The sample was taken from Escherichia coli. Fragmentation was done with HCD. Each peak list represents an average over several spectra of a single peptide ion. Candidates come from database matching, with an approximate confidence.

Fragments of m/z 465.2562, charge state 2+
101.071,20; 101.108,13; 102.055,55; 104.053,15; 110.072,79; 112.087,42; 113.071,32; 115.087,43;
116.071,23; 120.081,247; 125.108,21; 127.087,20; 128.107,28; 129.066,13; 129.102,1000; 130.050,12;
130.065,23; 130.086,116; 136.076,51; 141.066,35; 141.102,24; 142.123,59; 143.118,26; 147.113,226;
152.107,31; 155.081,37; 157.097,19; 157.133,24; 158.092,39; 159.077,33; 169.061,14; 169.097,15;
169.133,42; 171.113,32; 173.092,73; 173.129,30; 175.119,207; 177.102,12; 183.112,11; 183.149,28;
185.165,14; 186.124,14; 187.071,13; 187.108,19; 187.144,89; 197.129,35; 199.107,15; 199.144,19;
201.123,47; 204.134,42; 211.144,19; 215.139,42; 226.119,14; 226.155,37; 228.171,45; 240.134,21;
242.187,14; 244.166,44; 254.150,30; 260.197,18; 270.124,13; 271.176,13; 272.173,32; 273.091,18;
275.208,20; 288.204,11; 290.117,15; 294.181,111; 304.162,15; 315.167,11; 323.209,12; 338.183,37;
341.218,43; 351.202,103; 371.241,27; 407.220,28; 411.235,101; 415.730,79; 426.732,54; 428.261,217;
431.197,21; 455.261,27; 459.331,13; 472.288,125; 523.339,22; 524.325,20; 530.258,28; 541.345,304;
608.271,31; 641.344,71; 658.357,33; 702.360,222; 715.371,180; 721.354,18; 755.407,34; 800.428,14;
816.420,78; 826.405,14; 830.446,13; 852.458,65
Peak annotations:
175.12  y1 +R
288.20  y2 +L
472.29  y4 +PS
658.36  y6 +GE
715.37  y7 +G
816.42  y8 +T
215.14  b2 +LT
158.09  y1-NH3
271.18  y2-NH3
455.26  y4-NH3
197.13  b2-H2O
254.15  b3-H2O
187.14  a2
244.17  a3
102.06  Imm-E
112.09  Imm-R-NH3
Plausible peptides:
1. LTGGEPSLR: 99%
Mods: none; Molecular formula: C39H68N12O14; Calculated monoisotopic mass: 928.4978 Da; Share of listed intensity explained: 18%; From protein: GTP 3',8-cyclase (moaA, P30745)